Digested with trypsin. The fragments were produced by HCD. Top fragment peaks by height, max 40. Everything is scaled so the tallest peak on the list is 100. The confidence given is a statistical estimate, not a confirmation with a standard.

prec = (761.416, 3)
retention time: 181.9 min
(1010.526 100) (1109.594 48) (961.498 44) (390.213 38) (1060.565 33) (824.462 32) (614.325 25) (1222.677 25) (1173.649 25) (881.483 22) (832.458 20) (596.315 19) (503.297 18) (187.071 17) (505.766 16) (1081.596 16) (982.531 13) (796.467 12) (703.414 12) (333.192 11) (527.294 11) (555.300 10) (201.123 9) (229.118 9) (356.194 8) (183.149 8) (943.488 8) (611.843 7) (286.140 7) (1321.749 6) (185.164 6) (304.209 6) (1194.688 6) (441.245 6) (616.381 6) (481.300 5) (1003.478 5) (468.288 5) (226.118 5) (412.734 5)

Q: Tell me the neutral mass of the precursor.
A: 2281.226 Da, which is the difference m/z − 1.00728 multiplied by 3.

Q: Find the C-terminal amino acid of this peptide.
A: That is lysine (K).

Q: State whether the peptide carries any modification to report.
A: Negative.

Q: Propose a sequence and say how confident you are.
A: RGLAESPIGEVLVEESLIGWK
Confidence in the match: high

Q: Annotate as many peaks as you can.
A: 1010.526 -> b10, 1109.594 -> b11, 961.498 -> y8, 390.213 -> y3, 1060.565 -> y9, 824.462 -> b8, 614.325 -> b6, 1222.677 -> b12, 1173.649 -> y10, 881.483 -> b9, 832.458 -> y7, 596.315 -> b6-H2O, 503.297 -> y4, 187.071 -> int GE, 505.766 -> b10^2+, 1081.596 -> a11, 982.531 -> a10, 796.467 -> a8, 703.414 -> y6, 333.192 -> y2, 527.294 -> b5, 555.300 -> b11^2+, 201.123 -> int SL, 229.118 -> int EV, 356.194 -> b7^2+, 943.488 -> y8-H2O, 611.843 -> b12^2+, 286.140 -> int GEV, 1321.749 -> b13, 1194.688 -> a12, 441.245 -> b9^2+, 616.381 -> y5, 412.734 -> b8^2+

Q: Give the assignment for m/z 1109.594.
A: The peak at m/z 1109.594 is assigned to b11, which represents the first 11 residues (RGLAESPIGEV), charge 1+.

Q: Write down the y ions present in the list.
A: y2, y3, y4, y5, y6, y7, y8, y9 and y10.